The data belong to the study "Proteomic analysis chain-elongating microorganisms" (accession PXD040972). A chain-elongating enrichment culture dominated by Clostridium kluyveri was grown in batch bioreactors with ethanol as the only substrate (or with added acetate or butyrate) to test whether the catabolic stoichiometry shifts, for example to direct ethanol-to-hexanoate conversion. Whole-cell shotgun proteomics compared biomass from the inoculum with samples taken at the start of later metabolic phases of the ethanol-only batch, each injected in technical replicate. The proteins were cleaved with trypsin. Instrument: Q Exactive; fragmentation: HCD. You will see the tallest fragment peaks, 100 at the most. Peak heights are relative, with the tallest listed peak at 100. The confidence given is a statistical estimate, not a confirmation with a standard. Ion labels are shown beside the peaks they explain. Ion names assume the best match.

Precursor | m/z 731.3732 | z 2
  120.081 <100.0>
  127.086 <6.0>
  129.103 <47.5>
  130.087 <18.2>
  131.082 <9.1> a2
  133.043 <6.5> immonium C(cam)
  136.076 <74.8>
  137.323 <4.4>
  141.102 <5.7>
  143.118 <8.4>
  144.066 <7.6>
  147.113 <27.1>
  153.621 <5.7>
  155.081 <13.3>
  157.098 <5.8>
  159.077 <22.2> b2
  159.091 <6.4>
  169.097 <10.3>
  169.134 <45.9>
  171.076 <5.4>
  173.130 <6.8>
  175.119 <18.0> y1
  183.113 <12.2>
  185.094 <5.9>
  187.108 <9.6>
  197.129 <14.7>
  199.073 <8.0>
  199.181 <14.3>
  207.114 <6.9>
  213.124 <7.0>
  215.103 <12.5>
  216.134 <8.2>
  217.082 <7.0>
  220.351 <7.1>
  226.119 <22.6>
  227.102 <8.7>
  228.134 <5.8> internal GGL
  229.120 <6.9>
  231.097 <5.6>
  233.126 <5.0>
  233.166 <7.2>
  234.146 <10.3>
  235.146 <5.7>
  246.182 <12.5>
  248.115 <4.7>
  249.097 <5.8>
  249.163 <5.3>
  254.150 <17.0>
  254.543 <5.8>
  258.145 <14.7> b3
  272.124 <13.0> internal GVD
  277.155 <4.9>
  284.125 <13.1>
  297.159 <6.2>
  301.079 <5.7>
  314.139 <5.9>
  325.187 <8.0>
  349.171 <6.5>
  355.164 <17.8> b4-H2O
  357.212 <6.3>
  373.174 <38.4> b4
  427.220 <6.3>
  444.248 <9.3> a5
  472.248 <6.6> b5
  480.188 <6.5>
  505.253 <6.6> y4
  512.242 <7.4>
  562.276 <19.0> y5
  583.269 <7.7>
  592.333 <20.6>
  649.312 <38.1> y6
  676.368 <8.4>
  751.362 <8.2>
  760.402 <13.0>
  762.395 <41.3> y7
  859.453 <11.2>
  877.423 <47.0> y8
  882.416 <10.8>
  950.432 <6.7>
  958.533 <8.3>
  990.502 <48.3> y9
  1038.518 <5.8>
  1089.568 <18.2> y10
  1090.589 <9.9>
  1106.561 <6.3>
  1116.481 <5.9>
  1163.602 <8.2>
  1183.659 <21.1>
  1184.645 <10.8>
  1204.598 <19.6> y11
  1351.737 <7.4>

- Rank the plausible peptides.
  TGVDVLDISGGLC(+57.02)R, near certain

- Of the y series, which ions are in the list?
  y1, y4, y5, y6, y7, y8, y9, y10 and y11.

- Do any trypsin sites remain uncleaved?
  Zero missed sites.

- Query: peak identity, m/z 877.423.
  The peak at m/z 877.423 is the ion y8, which here means the last 8 residues (DISGGLCR), charge 1+.

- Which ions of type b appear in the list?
  b2, b3, b4 and b5.